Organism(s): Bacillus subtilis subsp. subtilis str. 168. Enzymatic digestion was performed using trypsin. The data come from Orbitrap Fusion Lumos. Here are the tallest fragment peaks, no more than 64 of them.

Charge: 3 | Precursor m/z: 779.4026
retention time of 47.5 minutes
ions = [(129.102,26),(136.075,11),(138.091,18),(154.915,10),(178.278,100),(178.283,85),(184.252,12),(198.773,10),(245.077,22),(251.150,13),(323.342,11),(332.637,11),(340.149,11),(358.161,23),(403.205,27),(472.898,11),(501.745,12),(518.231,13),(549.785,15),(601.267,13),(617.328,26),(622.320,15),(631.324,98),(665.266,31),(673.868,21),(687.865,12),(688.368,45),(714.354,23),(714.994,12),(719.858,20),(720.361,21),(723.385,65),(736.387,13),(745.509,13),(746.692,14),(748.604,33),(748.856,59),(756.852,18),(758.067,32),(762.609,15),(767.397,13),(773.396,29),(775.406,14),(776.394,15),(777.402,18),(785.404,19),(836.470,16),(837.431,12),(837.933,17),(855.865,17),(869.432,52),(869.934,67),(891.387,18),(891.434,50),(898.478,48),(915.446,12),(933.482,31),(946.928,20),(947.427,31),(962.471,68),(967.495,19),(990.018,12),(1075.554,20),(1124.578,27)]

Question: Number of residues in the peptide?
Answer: Length: 21 residues.

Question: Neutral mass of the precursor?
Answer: 2335.186 Da, from (m/z − 1.00728) × 3.

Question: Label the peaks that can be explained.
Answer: 403.205 [y4+]; 518.231 [y5+ +D]; 665.266 [y6+ +M(ox)]; 891.434 [y8+ +II]; 962.471 [y9+ +A]; 1075.554 [y10+ +I]; 719.858 [y13++ +PEH]; 776.394 [y14++ +I]; 869.432 [y16++ +GE]; 933.482 [y17++ +K]; 990.018 [y18++ +L]; 736.387 [y20+++ +DI]; 245.077 [b2+ +ED]; 358.161 [b3+ +I]; 785.404 [b7+]; 898.478 [b8+ +I]; 1124.578 [b10+ +PE]; 631.324 [b11++ +H]; 687.865 [b12++ +I]; 723.385 [b13++ +A]; 836.470 [b15++ +II]; 967.495 [b17++ +M(ox)D]; 601.267 [y6-CH4SO+]; 714.354 [y7-CH4SO+]; 837.431 [y16-CH4SO++]; 340.149 [b3-H2O+]; 767.397 [b7-H2O+]; 622.320 [b11-H2O++]; 758.067 [precursor-CH4SO+++]; 773.396 [precursor-H2O+++]; 251.150 [HI internal]; 720.361 [y13++ M+1]; 837.933 [y16-CH4SO++ M+1]; 869.934 [y16++ M+1]

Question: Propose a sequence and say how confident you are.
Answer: EDILKGEIPEHIAIIM(ox)DGNGR 0.99